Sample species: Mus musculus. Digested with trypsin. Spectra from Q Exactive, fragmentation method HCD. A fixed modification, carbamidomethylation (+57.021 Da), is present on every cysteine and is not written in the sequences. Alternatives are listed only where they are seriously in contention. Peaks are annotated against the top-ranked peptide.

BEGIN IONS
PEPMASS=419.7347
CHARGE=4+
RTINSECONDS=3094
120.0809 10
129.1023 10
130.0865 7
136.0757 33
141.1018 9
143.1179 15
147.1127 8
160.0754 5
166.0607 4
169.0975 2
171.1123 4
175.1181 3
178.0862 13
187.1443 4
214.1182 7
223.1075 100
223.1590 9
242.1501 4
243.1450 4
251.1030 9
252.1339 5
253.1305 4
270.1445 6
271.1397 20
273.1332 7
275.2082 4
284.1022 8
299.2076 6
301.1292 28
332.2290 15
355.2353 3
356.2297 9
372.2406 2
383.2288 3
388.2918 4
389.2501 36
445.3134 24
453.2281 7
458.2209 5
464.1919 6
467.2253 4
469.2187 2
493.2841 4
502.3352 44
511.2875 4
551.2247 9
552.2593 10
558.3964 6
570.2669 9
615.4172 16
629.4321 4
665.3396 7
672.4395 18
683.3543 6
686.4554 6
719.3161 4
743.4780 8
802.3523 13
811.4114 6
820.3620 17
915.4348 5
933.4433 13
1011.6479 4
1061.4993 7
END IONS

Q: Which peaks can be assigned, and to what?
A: 147.1127 = y1 +K, 389.2501 = y2 +K[GG], 502.3352 = y3 +L, 615.4172 = y4 +I, 672.4395 = y5 +G, 743.4780 = y6 +A, 372.2406 = y6++, 251.1030 = b2 +SY, 551.2247 = b4 +YH, 719.3161 = b6 +PA, 820.3620 = b7 +T, 933.4433 = b8 +L, 467.2253 = b8++, 1061.4993 = b10 +AG, 129.1023 = y1-H2O, 130.0865 = y1-NH3, 802.3523 = b7-H2O, 915.4348 = b8-H2O, 458.2209 = b8-H2O++, 223.1075 = a2, 141.1018 = int. PA-CO, 143.1179 = int. GI-CO, 169.0975 = int. PA, 171.1123 = int. GI, 242.1501 = int. LAG, 252.1339 = int. PAT-H2O, 270.1445 = int. PAT, 273.1332 = int. YH-CO, 301.1292 = int. YH, 355.2353 = int. LAGI, 356.2297 = int. LK[GG], 383.2288 = int. PATL, 464.1919 = int. YYH, 469.2187 = int. YHPA, 511.2875 = int. PATLAG, 136.0757 = Y immonium

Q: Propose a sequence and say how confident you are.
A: SYYHPATLAGILK[GG]K
Estimated probability: 99%
Alternative assignments: nothing close

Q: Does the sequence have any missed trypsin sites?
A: Missed sites: 0.